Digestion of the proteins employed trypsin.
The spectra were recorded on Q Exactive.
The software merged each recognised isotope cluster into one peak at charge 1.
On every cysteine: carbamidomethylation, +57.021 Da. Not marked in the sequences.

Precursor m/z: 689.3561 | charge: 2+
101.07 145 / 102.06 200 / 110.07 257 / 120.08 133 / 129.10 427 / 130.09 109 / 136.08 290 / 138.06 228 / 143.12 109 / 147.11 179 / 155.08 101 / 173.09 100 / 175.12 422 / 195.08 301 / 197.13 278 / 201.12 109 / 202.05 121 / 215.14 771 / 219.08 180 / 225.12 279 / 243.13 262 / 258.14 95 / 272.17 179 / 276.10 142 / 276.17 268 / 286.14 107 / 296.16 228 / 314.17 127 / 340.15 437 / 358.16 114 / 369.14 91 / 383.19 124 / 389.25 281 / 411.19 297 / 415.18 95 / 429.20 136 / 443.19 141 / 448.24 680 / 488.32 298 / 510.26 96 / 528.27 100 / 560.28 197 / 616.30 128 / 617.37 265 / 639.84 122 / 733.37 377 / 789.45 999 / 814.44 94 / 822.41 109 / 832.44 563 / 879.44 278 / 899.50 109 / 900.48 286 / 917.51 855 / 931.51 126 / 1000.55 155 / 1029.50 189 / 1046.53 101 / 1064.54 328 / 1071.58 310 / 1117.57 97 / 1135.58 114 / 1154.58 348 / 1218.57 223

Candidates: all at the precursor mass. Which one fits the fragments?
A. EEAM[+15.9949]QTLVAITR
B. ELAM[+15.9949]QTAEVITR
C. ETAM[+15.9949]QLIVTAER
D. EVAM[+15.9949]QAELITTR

Option B.

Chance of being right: 99%
Assignments:
mz,ion
101.07,Q immonium
102.06,a1
155.08,int. TA-H2O
173.09,int. TA
175.12,y1
215.14,a2
219.08,int. AM[+15.9949]
225.12,b2-H2O
243.13,b2
276.10,int. M[+15.9949]Q
276.17,y2
296.16,b3-H2O
314.17,b3
389.25,y3
443.19,b4-H2O
488.32,y4
617.37,y5
789.45,y7
899.50,y8-H2O
900.48,y8-NH3
917.51,y8
1000.55,y9-CH4SO
1046.53,y9-H2O
1064.54,y9
1071.58,y10-CH4SO
1117.57,y10-H2O
1135.58,y10